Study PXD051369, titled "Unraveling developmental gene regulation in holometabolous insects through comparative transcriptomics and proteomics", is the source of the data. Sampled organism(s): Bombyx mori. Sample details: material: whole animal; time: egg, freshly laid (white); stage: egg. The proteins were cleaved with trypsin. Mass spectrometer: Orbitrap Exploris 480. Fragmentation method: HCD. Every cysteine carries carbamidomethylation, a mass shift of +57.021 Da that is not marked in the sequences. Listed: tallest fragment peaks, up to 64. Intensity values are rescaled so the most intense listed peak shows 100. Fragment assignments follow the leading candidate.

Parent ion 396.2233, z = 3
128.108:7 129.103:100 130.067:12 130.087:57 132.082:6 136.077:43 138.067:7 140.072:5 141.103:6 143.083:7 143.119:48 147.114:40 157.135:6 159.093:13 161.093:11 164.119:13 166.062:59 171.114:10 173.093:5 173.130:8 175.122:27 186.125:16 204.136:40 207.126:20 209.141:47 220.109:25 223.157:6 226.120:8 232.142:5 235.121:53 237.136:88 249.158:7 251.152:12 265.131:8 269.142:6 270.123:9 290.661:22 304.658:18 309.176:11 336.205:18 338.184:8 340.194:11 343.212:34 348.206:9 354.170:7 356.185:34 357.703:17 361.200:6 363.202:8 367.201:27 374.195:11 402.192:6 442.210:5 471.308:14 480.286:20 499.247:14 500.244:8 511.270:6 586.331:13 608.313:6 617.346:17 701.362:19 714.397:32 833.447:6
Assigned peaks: y(1)-H2O 129.103 | b(2) 237.136 | y(1)-NH3 130.087 | a(2) 209.141 | immonium Y 136.077 | y(1) 147.114 | y(2) 204.136 | y(6) 714.397 | y(3) 367.201 | y(4) 480.286 | b(3) 336.205 | y(5) 617.346 | y(6)++ 357.703 | y(2)-H2O 186.125 | y(5)++ 309.176 | internal HVH 374.195 | internal PHL 348.206 | y(9)+++ 363.202 | internal PHLY 511.270
Leading candidate: VHVHPHLYGK (0.99)
Molecular formula: C56H83N17O12
Calculated mass: 1185.6407 Da
Backbone bonds with an ion: 9 of 9
Observed mass: 1185.648 Da
Cleavage: one end was not made by the enzyme
Residues the ladder does not order: none